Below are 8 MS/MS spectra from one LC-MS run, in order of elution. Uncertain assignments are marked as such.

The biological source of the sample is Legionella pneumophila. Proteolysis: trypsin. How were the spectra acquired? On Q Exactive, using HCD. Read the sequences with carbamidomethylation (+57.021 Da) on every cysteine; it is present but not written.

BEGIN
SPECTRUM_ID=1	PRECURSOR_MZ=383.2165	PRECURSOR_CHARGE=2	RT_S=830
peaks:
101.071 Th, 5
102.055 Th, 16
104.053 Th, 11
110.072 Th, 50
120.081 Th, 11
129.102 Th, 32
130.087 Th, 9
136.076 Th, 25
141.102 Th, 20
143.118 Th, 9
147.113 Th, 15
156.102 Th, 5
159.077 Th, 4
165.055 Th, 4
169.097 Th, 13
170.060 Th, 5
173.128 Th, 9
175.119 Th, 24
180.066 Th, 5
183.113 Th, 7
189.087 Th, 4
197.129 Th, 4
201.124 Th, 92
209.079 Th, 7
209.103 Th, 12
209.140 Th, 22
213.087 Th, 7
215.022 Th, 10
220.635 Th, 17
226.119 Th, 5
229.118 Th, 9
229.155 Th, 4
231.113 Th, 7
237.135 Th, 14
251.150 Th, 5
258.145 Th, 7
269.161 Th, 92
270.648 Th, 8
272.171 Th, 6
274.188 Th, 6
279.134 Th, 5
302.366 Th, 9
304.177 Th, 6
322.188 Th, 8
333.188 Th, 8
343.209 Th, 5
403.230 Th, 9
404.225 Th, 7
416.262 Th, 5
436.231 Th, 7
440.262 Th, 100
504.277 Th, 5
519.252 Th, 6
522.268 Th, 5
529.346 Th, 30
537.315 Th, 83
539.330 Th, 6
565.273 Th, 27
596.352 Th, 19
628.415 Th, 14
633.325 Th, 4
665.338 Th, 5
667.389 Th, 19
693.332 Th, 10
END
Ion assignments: y1 +R = 175.119, y2 +P = 272.171, y3 +A = 343.209, y4 +P = 440.262, y4++ = 220.635, y5 +P = 537.315, y5++ = 269.161, b2 +DI = 229.118, a2 = 201.124, int. PA-CO = 141.102, int. PA = 169.097
Putative IDs:
- DIPPAPR, 80%

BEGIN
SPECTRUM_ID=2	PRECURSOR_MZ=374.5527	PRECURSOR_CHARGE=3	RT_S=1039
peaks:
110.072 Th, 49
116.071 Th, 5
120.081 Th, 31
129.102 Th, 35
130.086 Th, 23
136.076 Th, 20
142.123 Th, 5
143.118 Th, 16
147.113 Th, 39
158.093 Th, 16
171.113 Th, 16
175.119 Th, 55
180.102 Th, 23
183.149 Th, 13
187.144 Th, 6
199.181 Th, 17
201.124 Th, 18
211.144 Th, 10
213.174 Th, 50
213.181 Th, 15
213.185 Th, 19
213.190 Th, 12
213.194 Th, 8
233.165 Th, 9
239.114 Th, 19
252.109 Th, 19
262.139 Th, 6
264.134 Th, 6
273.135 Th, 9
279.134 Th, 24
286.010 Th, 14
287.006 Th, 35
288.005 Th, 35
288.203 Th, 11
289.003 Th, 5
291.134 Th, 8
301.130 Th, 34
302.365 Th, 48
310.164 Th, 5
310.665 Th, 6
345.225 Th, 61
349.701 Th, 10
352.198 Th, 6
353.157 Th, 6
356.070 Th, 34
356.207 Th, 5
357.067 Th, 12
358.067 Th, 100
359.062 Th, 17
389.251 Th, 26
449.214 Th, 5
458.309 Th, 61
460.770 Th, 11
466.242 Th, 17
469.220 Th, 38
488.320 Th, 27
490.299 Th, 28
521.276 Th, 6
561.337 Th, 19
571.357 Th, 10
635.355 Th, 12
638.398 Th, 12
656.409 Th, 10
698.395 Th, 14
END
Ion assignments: y1 +R = 175.119, y2 +L = 288.203, y3 +G = 345.225, y4 +I = 458.309, y6 +PT = 656.409, b3 +LTH = 352.198, b4 +N = 466.242, y1-NH3 = 158.093, y6-H2O = 638.398, b4-NH3 = 449.214, a2 = 187.144, int. THN = 353.157, imm(H) = 110.072
Putative IDs:
- LTHNPTIGLR, 95%

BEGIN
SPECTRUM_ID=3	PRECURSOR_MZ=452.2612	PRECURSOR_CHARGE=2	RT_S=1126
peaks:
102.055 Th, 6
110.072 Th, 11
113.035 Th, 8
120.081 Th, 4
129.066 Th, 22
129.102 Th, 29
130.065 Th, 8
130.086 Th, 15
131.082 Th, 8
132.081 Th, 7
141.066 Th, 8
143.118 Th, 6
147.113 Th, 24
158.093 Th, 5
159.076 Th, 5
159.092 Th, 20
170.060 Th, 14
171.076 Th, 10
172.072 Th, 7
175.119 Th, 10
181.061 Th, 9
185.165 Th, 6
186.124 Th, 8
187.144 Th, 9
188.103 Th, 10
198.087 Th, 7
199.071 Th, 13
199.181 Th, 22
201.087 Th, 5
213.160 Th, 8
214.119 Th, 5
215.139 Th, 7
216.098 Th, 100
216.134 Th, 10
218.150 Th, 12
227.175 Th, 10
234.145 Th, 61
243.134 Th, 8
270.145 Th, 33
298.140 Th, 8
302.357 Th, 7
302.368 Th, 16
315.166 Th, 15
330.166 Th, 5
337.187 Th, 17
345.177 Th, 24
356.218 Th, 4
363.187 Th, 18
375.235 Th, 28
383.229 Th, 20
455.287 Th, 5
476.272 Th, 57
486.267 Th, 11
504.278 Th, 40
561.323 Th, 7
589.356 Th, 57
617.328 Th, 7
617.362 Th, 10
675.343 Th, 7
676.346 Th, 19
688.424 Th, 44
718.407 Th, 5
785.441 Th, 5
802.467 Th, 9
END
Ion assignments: no assignments
Putative IDs: unknown

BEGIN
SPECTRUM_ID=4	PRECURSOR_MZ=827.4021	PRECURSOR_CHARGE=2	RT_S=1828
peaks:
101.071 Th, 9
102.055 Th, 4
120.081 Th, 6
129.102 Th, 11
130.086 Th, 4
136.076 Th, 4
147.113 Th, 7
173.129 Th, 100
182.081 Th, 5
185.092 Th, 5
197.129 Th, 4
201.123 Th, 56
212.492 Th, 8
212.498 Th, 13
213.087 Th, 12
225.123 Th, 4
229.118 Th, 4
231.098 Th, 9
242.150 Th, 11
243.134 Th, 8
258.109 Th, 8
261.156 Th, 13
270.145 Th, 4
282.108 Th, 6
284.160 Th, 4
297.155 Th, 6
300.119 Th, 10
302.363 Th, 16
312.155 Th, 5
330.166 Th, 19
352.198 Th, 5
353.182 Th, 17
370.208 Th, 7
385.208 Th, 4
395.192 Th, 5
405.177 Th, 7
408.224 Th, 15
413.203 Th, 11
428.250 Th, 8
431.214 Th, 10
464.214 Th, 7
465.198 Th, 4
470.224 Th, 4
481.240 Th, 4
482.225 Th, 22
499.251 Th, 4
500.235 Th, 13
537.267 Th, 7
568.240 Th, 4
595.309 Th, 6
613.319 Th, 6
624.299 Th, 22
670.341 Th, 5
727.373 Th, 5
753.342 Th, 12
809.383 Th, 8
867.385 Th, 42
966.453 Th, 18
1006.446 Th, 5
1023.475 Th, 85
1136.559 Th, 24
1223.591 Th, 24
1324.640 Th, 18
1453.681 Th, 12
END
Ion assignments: no assignments
Putative IDs: not identified

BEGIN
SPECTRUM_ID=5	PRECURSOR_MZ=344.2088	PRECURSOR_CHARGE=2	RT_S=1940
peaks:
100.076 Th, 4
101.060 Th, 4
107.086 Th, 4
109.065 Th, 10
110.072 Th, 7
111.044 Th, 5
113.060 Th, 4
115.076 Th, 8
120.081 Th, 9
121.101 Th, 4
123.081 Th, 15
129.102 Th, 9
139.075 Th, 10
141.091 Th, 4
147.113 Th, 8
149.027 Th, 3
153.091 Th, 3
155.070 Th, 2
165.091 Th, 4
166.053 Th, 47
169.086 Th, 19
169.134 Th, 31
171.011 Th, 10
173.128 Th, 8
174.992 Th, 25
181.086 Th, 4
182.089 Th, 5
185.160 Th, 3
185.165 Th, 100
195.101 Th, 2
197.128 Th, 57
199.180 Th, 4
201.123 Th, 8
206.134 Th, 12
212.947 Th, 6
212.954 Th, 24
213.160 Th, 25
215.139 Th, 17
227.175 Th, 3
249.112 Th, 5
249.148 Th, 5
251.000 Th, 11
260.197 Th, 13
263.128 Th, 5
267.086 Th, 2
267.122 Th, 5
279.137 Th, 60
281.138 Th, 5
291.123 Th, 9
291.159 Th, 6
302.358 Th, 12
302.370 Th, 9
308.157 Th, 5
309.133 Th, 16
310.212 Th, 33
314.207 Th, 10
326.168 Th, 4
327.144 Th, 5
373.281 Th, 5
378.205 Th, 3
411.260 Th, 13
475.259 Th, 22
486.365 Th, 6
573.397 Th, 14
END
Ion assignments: no assignments
Putative IDs: unidentified

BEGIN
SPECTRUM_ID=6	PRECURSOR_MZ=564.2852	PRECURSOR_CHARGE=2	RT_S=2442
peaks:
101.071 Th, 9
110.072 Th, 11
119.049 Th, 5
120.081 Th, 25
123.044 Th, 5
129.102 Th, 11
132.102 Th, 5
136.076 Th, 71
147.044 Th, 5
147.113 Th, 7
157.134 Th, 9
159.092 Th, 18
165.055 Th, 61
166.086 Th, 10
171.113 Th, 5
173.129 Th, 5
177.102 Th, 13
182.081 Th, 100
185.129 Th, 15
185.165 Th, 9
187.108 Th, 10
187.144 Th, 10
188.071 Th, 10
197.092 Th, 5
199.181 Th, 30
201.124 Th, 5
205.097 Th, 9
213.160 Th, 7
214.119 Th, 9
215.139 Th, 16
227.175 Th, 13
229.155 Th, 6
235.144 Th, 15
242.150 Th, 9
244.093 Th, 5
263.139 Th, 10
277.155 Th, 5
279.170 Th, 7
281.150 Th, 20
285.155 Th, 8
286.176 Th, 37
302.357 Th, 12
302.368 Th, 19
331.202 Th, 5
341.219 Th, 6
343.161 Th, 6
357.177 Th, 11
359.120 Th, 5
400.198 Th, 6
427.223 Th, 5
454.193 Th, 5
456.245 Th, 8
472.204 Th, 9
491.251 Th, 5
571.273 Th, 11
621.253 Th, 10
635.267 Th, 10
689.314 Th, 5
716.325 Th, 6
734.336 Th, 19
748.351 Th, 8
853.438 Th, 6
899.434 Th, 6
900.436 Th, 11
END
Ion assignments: no assignments
Putative IDs: no peptide assigned

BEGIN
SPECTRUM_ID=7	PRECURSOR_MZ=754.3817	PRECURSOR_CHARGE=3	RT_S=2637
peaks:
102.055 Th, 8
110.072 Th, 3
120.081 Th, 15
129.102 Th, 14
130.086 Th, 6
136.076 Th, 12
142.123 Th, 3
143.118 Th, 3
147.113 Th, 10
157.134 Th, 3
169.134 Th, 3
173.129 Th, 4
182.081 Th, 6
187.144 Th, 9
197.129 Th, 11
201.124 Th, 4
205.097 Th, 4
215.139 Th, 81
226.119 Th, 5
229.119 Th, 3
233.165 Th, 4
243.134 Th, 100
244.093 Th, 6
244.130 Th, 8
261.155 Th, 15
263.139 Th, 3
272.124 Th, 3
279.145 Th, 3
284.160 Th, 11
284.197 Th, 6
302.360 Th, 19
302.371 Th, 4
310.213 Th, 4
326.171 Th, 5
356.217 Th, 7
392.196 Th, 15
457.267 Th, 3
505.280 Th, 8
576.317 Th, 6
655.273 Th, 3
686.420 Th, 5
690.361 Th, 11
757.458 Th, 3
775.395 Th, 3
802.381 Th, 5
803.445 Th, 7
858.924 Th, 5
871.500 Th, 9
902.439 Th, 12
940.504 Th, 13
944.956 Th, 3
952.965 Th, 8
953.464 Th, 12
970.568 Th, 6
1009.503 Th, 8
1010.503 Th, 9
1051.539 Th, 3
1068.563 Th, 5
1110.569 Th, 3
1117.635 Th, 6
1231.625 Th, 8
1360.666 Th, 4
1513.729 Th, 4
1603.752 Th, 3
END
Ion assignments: y1 +K = 147.113, y2 +N = 261.155, y3 +M = 392.196, y4 +L = 505.280, y5 +A = 576.317, y6 +N = 690.361, y7 +L = 803.445, y8 +H = 940.504, y9 +Q = 1068.563, y10 +Y = 1231.625, y11 +E = 1360.666, y13 +NE = 1603.752, y13++ = 802.381, y14++ +L = 858.924, y15++ +S = 902.439, y16++ +T = 952.965, y17++ +I = 1009.503, b2 +LE = 243.134, b3 +I = 356.217, b4 +T = 457.267, y1-H2O = 129.102, y1-NH3 = 130.086, y2-NH3 = 244.130, y9-NH3 = 1051.539, a2 = 215.139, int. SL-CO = 173.129, int. SL = 201.124, int. NE = 244.093, imm(E) = 102.055, imm(H) = 110.072, imm(Y) = 136.076, y16++ M+1 = 953.464
Putative IDs:
- LEITSLNEEYQHLNALMNK as its M+1 isotope, 90%

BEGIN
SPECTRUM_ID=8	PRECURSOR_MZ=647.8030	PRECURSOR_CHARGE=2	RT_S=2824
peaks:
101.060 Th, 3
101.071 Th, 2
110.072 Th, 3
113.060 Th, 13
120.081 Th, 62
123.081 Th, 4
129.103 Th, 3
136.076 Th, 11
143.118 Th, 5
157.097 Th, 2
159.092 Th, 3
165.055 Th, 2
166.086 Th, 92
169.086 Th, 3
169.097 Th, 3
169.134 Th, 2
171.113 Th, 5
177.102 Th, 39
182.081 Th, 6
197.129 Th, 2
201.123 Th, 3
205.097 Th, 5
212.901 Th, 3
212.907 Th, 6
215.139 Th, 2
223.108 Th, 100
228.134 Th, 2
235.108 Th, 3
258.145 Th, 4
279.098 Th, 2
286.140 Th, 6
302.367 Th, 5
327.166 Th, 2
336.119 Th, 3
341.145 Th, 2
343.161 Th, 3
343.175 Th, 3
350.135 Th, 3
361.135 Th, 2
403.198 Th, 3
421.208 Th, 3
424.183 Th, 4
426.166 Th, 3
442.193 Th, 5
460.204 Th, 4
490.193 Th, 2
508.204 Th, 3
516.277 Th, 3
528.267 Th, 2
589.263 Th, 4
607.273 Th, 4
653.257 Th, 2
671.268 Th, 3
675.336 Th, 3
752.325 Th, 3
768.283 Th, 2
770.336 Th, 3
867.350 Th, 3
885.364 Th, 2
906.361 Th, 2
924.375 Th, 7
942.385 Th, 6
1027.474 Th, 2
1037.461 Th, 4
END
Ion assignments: no assignments
Putative IDs: unassigned